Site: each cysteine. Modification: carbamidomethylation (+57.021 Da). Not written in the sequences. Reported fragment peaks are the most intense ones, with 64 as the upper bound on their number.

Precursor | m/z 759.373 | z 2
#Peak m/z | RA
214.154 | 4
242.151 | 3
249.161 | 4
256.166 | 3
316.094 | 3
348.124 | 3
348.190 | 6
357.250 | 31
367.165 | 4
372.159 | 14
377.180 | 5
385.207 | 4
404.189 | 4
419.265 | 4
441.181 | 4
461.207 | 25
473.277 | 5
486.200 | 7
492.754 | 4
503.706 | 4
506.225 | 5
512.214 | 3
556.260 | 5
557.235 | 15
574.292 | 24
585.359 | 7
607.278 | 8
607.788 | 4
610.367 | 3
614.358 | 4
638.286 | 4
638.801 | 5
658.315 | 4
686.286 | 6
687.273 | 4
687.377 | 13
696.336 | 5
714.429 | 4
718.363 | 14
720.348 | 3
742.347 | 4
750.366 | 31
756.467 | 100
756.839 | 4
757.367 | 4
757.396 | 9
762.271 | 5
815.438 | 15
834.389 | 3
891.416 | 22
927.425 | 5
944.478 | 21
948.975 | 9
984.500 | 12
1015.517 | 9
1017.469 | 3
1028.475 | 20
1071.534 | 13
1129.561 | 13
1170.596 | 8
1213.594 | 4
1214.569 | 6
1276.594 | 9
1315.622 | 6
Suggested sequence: QIM(+15.99)NAEQLLGNDR [0.99]
Modifications: oxidation on M3
Elemental formula: C61H104N20O23S
Share of listed intensity explained: 37%
Observed mass: 1516.731 Da
Residues the ladder does not order: Q1-I2, N11-R13
Marked peaks: a2 214.154 | b2 242.151 | b3-17 372.159 | y3 404.189 | y4 461.207 | b4-17 486.200 | b5-18 556.260 | b5-17 557.235 | y5 574.292 | y11^2+ 638.801 | b6-17 686.286 | y6 687.377 | precursor-18^2+ 750.366 | y7 815.438 | b8-17 927.425 | y8 944.478 | y9 1015.517 | y10 1129.561 | y11 1276.594

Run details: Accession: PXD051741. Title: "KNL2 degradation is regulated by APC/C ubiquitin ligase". The sample was sourced from Arabidopsis thaliana. Sample conditions: extract: IgG bead affinity purification, in-gel tryptic digest. Digestion enzyme: trypsin. What were the spectra measured on? maXis.